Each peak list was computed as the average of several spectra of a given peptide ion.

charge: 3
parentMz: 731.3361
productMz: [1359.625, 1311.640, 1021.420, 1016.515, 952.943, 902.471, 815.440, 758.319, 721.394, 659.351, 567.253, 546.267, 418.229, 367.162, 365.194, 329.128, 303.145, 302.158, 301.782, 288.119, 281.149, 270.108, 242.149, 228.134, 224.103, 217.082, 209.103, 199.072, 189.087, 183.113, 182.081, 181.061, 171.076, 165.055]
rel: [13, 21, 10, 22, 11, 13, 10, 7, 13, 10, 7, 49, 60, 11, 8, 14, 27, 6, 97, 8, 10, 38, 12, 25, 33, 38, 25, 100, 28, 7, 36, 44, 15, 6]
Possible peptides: {"ESAPAC(+57.02)HQTGHNSGVIHAGVY": "99%"}
PTMs: carbamidomethylation on C6
Calculated mass: 2190.9865 Da
Protein match: L-2-hydroxyglutarate dehydrogenase (lhgD, P37339)
Protein positions: 35-55
Residues whose order the peaks leave open: E1-S2, P4-Q8, T9-H11, G14-V15, H17-G19
Assignments: 199.072 (b2-H2O); 546.267 (y5); 217.082 (b2); 270.108 (b3-H2O); 182.081 (y1); 189.087 (a2); 228.134 (AGV internal); 209.103 (HA internal); 1016.515 (y10); 1311.640 (y13); 329.128 (PAC(+57.02) internal); 902.471 (y9); 367.162 (b4-H2O); 952.943 (y18++); 659.351 (y6); 815.440 (y8); 281.149 (y2); 1021.420 (b10-H2O); 365.194 (HAGV internal); 288.119 (b3); 758.319 (b15-H2O++)

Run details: The material is from Escherichia coli. The peptide ions were fragmented by HCD.